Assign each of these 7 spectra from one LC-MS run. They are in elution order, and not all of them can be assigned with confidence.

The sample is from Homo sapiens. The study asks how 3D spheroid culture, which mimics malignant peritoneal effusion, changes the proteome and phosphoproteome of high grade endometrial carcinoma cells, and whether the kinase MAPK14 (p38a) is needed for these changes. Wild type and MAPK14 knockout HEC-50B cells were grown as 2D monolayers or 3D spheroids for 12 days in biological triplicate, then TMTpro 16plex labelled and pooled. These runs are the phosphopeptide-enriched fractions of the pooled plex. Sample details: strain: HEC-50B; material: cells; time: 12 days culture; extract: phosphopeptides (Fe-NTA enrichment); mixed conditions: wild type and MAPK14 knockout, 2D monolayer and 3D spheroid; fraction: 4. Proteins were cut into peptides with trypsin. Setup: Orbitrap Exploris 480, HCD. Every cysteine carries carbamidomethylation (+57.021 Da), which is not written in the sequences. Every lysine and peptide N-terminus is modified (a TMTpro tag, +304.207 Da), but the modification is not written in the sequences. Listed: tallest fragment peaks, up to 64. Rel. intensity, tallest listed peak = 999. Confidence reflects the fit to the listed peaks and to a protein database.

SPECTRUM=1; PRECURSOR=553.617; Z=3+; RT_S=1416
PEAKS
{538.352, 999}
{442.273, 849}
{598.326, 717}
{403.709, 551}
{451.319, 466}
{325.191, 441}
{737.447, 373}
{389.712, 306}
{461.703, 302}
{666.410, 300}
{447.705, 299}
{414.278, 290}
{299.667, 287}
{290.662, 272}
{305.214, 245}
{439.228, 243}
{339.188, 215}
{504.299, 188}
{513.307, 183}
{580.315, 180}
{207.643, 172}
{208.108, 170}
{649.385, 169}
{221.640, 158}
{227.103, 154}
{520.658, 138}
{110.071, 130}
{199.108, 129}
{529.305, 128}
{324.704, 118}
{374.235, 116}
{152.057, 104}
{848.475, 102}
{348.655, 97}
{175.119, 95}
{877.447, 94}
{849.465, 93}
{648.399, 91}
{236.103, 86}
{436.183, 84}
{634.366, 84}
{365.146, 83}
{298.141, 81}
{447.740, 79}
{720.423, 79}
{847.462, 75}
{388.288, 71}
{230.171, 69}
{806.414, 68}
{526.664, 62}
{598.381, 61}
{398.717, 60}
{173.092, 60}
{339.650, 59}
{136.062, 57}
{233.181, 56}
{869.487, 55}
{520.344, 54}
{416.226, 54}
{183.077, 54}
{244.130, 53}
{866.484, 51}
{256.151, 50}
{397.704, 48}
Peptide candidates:
  HSS(ph)PEAQSK [95%]
Molecular formula: C55[13C]14H114N15[15N]4O25P
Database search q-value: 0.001
Taxon: Homo sapiens
Precursor neutral mass: 1657.829 Da
Termini: one end was not made by the enzyme
Residues the ladder does not order: none
Interpreted peaks: 451.319 = y1 | 538.352 = y2 | 666.410 = y3 | 737.447 = y4 | 866.484 = y5 | 442.273 = b1 | 221.640 = b1(2+) | 529.305 = b2 | 348.655 = b3(2+) | 461.703 = b5(2+) | 520.344 = y2-H2O | 648.399 = y3-H2O | 649.385 = y3-NH3 | 324.704 = y3-H2O(2+) | 720.423 = y4-NH3 | 848.475 = y5-H2O | 849.465 = y5-NH3 | 256.151 = b2-H2O(2+) | 598.326 = b3-H3PO4 | 299.667 = b3-H3PO4(2+) | 339.650 = b3-H2O(2+) | 414.278 = a1 | 199.108 = internal PE-CO | 227.103 = internal PE | 298.141 = internal PEA | 110.071 = immonium H | 305.214 = tag ion

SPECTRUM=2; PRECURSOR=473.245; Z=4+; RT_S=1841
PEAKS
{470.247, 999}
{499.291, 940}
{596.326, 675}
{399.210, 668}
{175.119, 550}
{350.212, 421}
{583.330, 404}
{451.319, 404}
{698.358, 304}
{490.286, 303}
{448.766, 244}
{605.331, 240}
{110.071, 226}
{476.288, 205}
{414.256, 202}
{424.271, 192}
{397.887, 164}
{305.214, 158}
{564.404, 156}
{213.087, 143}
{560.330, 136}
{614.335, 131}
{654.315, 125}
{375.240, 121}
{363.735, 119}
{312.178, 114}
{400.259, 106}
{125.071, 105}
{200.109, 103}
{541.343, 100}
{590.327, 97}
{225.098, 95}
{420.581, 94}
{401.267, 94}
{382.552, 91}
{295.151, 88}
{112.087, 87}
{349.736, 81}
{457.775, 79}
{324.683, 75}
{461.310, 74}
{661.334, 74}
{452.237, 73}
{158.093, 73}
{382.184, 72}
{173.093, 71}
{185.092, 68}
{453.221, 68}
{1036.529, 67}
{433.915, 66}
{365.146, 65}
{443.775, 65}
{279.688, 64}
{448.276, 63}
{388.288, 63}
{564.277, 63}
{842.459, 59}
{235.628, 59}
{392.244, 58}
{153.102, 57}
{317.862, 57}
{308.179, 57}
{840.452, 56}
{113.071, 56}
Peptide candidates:
  PRPATS(ph)TPDLASHR [60%]
  PRPATST(ph)PDLASHR [40%]
These differ only in where the modification sits.
Taxon: Homo sapiens
Precursor neutral mass: 1888.951 Da
Interpreted peaks (top candidate): 175.119 = y1 | 312.178 = y2 | 399.210 = y3 | 200.109 = y3(2+) | 470.247 = y4 | 235.628 = y4(2+) | 583.330 = y5 | 698.358 = y6 | 279.688 = b2(2+) | 363.735 = b4(2+) | 414.256 = b5(2+) | 654.315 = b9(2+) | 158.093 = y1-NH3 | 295.151 = y2-NH3 | 382.184 = y3-NH3 | 452.237 = y4-H2O | 453.221 = y4-NH3 | 541.343 = b2-NH3 | 448.766 = b6-H3PO4(2+) | 499.291 = b7-H3PO4(2+) | 605.331 = b9-H3PO4(2+) | 173.093 = internal AT | 185.092 = internal PD-CO | 213.087 = internal PD | 225.098 = internal SH | 110.071 = immonium H | 112.087 = immonium R-NH3 | 305.214 = tag ion

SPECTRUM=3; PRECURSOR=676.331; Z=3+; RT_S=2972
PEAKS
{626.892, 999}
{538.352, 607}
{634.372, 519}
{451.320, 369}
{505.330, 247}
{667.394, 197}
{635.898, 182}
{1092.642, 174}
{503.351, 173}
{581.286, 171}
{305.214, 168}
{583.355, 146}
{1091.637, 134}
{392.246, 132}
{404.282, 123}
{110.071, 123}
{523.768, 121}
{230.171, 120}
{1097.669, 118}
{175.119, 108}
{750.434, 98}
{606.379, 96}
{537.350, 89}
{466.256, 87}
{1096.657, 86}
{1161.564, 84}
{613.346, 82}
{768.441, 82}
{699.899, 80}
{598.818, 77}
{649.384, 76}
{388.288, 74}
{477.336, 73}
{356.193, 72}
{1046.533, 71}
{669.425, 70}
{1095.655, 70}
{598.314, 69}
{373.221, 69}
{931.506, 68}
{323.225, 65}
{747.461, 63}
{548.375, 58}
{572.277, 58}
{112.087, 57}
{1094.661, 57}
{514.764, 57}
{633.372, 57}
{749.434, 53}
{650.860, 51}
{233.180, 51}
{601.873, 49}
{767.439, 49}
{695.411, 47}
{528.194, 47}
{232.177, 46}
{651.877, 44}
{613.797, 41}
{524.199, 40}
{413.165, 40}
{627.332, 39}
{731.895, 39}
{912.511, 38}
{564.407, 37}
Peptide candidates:
  SLELS(ph)DDDTESK [99%]
Molecular formula: C69[13C]14H138N15[15N]4O36P
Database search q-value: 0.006
Taxon: Homo sapiens
Precursor neutral mass: 2025.971 Da
Termini: one end was not made by the enzyme
Residues the ladder does not order: S5-D8
Interpreted peaks: 451.320 = y1 | 538.352 = y2 | 667.394 = y3 | 768.441 = y4 | 392.246 = b1 | 505.330 = b2 | 634.372 = b3 | 747.461 = b4 | 649.384 = y3-H2O | 750.434 = y4-H2O | 931.506 = b6-H3PO4 | 1046.533 = b7-H3PO4 | 1161.564 = b8-H3PO4 | 477.336 = a2 | 606.379 = a3 | 305.214 = tag ion

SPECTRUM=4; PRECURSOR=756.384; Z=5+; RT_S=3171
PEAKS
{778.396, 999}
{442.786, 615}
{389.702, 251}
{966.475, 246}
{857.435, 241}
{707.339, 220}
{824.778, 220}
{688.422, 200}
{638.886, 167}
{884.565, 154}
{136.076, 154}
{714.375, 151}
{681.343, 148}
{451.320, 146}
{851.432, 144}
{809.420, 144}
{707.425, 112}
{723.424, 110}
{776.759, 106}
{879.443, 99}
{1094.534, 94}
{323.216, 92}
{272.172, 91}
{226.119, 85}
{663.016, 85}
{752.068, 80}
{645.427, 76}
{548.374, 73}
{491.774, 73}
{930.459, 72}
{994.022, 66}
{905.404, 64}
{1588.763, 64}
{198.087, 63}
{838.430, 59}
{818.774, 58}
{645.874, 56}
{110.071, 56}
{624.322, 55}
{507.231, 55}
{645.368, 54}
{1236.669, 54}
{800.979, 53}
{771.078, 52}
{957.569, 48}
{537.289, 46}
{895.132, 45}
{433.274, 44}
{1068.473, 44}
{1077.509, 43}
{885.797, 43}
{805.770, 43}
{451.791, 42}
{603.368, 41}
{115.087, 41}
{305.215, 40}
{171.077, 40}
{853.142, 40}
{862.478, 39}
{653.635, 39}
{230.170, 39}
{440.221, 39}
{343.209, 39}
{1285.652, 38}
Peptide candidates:
  LLRQS(ph)PPLPGREEEPGLGDSGIQSTPGSGHAPR isolated at M+1 [95%]
Molecular formula: C152[13C]7H260N47[15N]2O55P
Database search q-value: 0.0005
Taxon: Homo sapiens
Precursor neutral mass: 3776.884 Da (M+1 peak)
Residues the ladder does not order: L1-S5, P6-L8, P9-E14, P15-G16, G29-H30, P32-R33
Interpreted peaks: 272.172 = y2 | 343.209 = y3 | 537.289 = y5 | 624.322 = y6 | 681.343 = y7 | 778.396 = y8 | 389.702 = y8(2+) | 879.443 = y9 | 440.221 = y9(2+) | 966.475 = y10 | 1094.534 = y11 | 491.774 = b5(2+) | 645.368 = b8(2+) | 994.022 = b14(2+) | 663.016 = b14(3+) | 714.375 = b16(3+) | 752.068 = b17(3+) | 771.078 = b18(3+) | 809.420 = b19(3+) | 838.430 = b20(3+) | 1285.652 = b21(2+) | 857.435 = b21(3+) | 895.132 = b22(3+) | 1077.509 = y11-NH3 | 884.565 = b5-H3PO4 | 442.786 = b5-H3PO4(2+) | 1236.669 = b21-H3PO4(2+) | 507.231 = internal PGSGHA | 110.071 = immonium H | 305.215 = tag ion | 645.874 = b8(2+)+i

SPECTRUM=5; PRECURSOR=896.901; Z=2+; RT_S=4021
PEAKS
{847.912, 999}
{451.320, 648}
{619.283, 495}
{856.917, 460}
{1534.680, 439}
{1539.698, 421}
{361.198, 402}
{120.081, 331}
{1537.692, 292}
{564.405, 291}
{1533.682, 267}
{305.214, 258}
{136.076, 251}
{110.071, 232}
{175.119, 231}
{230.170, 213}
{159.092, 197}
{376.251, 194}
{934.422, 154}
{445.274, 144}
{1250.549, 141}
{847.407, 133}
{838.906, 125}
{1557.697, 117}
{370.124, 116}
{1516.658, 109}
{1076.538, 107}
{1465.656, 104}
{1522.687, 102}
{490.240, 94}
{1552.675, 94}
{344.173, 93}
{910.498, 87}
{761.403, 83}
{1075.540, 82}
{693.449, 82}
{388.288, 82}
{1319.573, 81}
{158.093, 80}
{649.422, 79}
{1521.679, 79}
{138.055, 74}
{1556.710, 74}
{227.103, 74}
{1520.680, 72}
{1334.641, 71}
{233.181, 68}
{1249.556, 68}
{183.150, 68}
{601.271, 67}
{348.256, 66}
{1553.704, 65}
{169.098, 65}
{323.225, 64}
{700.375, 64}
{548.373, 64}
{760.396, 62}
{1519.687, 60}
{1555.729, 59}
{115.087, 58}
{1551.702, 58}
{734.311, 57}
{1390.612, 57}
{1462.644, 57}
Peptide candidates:
  AS(ph)WESLDEEWR isolated at M+1 [99%]
Molecular formula: C70[13C]7H112N17[15N]2O28P
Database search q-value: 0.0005
Taxon: Homo sapiens
Precursor neutral mass: 1791.787 Da (M+1 peak)
Residues the ladder does not order: W3-E4, S5-L6
Interpreted peaks: 175.119 = y1 | 361.198 = y2 | 490.240 = y3 | 619.283 = y4 | 734.311 = y5 | 934.422 = y7 | 1249.556 = y9 | 376.251 = b1 | 158.093 = y1-NH3 | 344.173 = y2-NH3 | 601.271 = y4-H2O | 445.274 = b2-H3PO4 | 760.396 = b4-H3PO4 | 1075.540 = b7-H3PO4 | 348.256 = a1 | 159.092 = immonium W | 305.214 = tag ion | 761.403 = b4-H3PO4+i | 1076.538 = b7-H3PO4+i | 1250.549 = y9+i

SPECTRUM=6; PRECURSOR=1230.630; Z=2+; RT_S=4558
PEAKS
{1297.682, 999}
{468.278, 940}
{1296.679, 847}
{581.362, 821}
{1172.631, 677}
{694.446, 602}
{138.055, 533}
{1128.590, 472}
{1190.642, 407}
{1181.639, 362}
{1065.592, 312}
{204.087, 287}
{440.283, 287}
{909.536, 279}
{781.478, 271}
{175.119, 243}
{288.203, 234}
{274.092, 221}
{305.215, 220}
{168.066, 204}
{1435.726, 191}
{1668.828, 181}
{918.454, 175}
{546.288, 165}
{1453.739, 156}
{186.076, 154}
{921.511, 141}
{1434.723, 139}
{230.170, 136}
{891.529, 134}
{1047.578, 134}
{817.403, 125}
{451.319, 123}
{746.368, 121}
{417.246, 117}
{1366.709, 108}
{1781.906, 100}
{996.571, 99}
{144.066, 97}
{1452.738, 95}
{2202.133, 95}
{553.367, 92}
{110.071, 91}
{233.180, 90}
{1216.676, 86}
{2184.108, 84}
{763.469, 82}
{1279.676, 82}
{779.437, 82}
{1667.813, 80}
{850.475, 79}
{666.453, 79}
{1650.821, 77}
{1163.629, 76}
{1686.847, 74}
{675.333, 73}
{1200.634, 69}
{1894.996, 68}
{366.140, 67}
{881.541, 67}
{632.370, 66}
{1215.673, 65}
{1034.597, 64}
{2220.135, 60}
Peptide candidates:
  YLLSQSS(ph)PAPLTAAEEELR isolated at M+1 [98%]
Molecular formula: C99[13C]7H173N24[15N]2O38P
Taxon: Homo sapiens
Precursor neutral mass: 2459.245 Da (M+1 peak)
Residues the ladder does not order: P8-A9, P10-L11
Interpreted peaks: 175.119 = y1 | 288.203 = y2 | 417.246 = y3 | 546.288 = y4 | 675.333 = y5 | 746.368 = y6 | 817.403 = y7 | 918.454 = y8 | 1128.590 = y10 | 1296.679 = y12 | 468.278 = b1 | 581.362 = b2 | 694.446 = b3 | 781.478 = b4 | 909.536 = b5 | 996.571 = b6 | 1452.738 = y14-H3PO4 | 1667.813 = y16-H3PO4 | 763.469 = b4-H2O | 891.529 = b5-H2O | 1065.592 = b7-H3PO4 | 440.283 = a1 | 553.367 = a2 | 666.453 = a3 | 881.541 = a5 | 305.215 = tag ion | 1297.682 = y12+i | 1453.739 = y14-H3PO4+i | 1668.828 = y16-H3PO4+i

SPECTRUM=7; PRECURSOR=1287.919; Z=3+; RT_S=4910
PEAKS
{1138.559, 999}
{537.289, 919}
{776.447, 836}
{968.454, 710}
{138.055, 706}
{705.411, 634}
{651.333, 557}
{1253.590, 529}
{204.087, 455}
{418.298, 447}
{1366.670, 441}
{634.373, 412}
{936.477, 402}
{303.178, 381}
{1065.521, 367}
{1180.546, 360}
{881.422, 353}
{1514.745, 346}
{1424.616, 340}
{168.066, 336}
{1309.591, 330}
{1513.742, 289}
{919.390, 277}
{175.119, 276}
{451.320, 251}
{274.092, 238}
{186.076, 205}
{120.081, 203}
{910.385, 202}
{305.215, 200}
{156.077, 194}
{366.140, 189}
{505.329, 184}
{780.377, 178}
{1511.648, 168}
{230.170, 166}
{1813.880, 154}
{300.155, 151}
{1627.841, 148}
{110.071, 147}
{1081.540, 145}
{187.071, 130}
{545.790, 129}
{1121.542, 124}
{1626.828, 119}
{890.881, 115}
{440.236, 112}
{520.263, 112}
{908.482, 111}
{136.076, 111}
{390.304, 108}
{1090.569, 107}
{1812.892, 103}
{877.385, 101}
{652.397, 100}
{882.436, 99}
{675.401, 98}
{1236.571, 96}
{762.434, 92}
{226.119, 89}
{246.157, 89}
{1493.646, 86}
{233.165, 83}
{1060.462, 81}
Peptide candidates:
  LSEAACEDEDSAS(ph)EGLGELFLDGLSTENPHGAR isolated at M+1 [90%]
  LSEAACEDEDS(ph)ASEGLGELFLDGLSTENPHGAR isolated at M+1 [10%]
These differ only in where the modification sits.
Molecular formula: C151[13C]7H248N41[15N]2O65PS
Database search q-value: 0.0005
Taxon: Homo sapiens
Precursor neutral mass: 3860.735 Da (M+1 peak)
Residues the ladder does not order: A12-L16, G17-E18
Interpreted peaks (top candidate): 175.119 = y1 | 246.157 = y2 | 303.178 = y3 | 440.236 = y4 | 537.289 = y5 | 651.333 = y6 | 780.377 = y7 | 881.422 = y8 | 968.454 = y9 | 1081.540 = y10 | 1138.559 = y11 | 1253.590 = y12 | 1366.670 = y13 | 1513.742 = y14 | 1626.828 = y15 | 1812.892 = y17 | 418.298 = b1 | 505.329 = b2 | 634.373 = b3 | 705.411 = b4 | 776.447 = b5 | 936.477 = b6 | 1065.521 = b7 | 1180.546 = b8 | 1309.591 = b9 | 1424.616 = b10 | 1511.648 = b11 | 520.263 = y5-NH3 | 1121.542 = y11-NH3 | 1236.571 = y12-NH3 | 1493.646 = b11-H2O | 390.304 = a1 | 908.482 = a6 | 187.071 = internal EG | 300.155 = internal EGL | 110.071 = immonium H | 120.081 = immonium F | 305.215 = tag ion | 1514.745 = y14+i | 1627.841 = y15+i